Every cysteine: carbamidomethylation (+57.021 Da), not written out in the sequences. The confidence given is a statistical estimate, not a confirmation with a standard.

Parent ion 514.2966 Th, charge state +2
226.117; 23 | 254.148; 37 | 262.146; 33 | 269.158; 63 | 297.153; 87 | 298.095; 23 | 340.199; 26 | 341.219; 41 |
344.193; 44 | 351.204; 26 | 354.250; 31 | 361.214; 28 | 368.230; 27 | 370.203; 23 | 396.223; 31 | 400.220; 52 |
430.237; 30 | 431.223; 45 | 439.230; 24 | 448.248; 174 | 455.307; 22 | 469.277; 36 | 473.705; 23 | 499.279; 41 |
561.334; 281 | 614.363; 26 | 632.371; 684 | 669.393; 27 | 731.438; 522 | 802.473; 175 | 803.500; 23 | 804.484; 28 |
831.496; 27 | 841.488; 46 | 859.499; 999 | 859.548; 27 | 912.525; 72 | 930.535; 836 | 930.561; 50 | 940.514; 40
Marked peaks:
  361.214 y3 +SVR
  561.334 y5 +VT
  632.371 y6 +A
  731.438 y7 +V
  802.473 y8 +A
  226.117 b3 +GAP
  297.153 b4 +A
  396.223 b5 +V
  344.193 y3-NH3
  614.363 y6-H2O
  269.158 a4
  368.230 a5
  341.219 internal-AVAV
Possible peptides:
1. GAPAVAVTSVR (confidence 99%)
Molecular formula: C44H78N14O14 | Explained intensity: 42% | Backbone bonds with an ion: 5 of 10 | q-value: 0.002 | Measured neutral mass: 1026.579 Da

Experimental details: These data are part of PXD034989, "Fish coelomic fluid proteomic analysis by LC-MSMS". Whole fluids stacked on NuPAGE gel and in-gel trypsin digested; HPLC fractions digested in solution. nanoLC on Aurora C18 column with 120 min (fluids) or 40 min (fractions) gradient, timsTOF Pro PASEF DDA. Proteins were digested with trypsin. MS/MS acquired on timsTOF Pro.